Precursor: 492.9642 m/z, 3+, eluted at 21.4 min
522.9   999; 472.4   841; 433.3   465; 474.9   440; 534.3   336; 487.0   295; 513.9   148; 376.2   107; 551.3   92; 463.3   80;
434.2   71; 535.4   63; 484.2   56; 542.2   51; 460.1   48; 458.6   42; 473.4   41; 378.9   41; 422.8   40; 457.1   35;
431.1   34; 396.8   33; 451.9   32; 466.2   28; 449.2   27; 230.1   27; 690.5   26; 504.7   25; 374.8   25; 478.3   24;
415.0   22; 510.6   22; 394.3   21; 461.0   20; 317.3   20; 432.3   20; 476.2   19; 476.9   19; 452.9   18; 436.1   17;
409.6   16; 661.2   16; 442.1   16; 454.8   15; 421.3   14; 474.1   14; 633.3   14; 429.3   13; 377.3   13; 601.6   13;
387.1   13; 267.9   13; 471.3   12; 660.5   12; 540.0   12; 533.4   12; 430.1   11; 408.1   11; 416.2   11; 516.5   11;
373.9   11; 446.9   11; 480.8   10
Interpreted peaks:
mz,ion
376.2,y1
433.3,y2
534.3,y3
690.5,y5
394.3,b6^2+
422.8,b7^2+
472.4,b8^2+
522.9,b9^2+
463.3,b8-H2O^2+
513.9,b9-H2O^2+
551.3,b10^2+ or y10-H2O^2+
487.0,precursor-H2O^3+
377.3,y1 M+1
434.2,y2 M+1
535.4,y3 M+1
Possible sequences:
1. K[TMT6plex]TAEAGGVTGK[TMT6plex], likely, 70%
2. [TMT6plex]-KTAEAGGVTGK[TMT6plex], long shot, 25%
Positional isomers that this scan does not fully resolve.
Protein match: Poly [ADP-ribose] polymerase 1 (PARP1, P09874) | Location: 87-97 | Neutral mass: 1475.871 Da

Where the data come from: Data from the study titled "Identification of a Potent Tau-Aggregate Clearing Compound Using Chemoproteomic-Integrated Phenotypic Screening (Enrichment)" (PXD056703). Sample species: Homo sapiens. Sample conditions: strain: SH-SY5Y; material: cell lysate; extract: streptavidin enrichment of probe-labelled proteins. The proteins were cleaved with trypsin. Run on Orbitrap Fusion Lumos, fragmented with CID. The fragment scans are low resolution (about ±0.5 m/z).